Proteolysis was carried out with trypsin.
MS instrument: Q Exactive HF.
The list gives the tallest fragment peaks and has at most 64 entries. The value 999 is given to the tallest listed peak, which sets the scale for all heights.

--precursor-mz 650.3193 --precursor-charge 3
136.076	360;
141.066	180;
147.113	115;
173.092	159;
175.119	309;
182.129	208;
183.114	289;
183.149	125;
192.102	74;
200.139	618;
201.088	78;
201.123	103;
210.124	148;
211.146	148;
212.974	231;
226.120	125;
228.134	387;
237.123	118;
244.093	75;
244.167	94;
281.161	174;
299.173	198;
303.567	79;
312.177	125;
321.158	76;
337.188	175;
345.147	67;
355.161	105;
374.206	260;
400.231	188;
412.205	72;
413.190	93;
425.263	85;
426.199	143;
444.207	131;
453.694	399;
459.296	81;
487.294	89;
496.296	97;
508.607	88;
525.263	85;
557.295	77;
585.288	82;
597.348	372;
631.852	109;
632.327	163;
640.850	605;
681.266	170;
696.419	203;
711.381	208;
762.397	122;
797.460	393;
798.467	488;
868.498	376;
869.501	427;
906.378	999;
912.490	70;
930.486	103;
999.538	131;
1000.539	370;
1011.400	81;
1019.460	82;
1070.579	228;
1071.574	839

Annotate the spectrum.
y1 +K = 147.11, y2 +C[+71.0371] = 321.16, y5 +C[+71.0371]GE = 681.27, y7 +PQ = 906.38, y7(2+) = 453.69, y8 +I = 1019.46, b3 +AGD = 244.09, b5 +TV = 444.21, b6 +I = 557.30, b9 +PLY = 930.49, b5-18 = 426.20, b9-18 = 912.49, int PLY = 374.21, Y immonium = 136.08

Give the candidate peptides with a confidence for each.
AGDTVIPLYIPQC[+71.0371]GEC[+71.0371]K
Est. probability: 0.99